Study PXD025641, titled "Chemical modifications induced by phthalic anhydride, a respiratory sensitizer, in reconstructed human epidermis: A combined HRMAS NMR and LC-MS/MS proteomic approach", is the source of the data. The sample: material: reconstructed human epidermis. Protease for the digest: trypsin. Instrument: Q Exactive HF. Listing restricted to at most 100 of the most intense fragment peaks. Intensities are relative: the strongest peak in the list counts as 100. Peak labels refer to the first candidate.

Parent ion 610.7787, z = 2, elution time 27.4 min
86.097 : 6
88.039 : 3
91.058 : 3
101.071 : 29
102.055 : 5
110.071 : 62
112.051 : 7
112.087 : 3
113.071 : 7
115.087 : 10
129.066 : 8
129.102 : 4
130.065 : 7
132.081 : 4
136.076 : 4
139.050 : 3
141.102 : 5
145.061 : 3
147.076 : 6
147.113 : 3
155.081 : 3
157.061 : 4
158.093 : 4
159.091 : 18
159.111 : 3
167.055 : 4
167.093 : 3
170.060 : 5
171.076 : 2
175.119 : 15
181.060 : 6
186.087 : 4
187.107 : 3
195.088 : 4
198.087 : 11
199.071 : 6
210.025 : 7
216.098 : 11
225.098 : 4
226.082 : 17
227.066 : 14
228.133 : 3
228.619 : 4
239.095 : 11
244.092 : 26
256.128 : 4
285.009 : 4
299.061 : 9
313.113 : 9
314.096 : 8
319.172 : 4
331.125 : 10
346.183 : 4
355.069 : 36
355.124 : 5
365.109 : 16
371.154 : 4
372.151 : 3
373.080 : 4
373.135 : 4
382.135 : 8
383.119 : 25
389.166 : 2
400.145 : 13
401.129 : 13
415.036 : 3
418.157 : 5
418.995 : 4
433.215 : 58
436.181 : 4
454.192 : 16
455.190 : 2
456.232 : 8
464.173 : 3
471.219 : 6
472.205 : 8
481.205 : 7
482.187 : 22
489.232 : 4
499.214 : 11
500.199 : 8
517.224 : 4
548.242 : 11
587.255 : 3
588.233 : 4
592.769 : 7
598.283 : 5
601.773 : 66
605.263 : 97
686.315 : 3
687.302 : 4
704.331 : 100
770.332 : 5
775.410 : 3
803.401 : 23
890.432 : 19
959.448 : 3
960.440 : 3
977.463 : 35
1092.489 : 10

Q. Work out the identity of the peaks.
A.
88.039: Imm-D
101.071: a1
112.087: Imm-R-17
145.061: int SG
158.093: y1-17
159.111: int SV-28
175.119: y1
187.107: int SV
216.098: a2
226.082: b2-18
227.066: b2-17
244.092: b2
313.113: b3-18
314.096: b3-17
331.125: b3
346.183: y3
389.166: int DSSV
400.145: b4-18
401.129: b4-17
418.157: b4
433.215: y4
489.232: y10^2
499.214: b5-18
500.199: b5-17
517.224: b5
548.242: y5
587.255: y6-18
588.233: y6-17
598.283: b6-18
601.773: prec-18^2
605.263: y6
686.315: y7-18
687.302: y7-17
704.331: y7
770.332: b8-18
803.401: y8
890.432: y9
959.448: y10-18
960.440: y10-17
977.463: y10
1092.489: y11

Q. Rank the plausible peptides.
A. QDSSVVGDSGNR (99%)

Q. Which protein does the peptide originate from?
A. Filaggrin (FLG, P20930), residues 1701 to 1712.

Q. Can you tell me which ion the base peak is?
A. Peak m/z 704.331 -> y7: the last 7 residues (VGDSGNR), charge 1+.

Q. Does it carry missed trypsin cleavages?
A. No missed cleavages.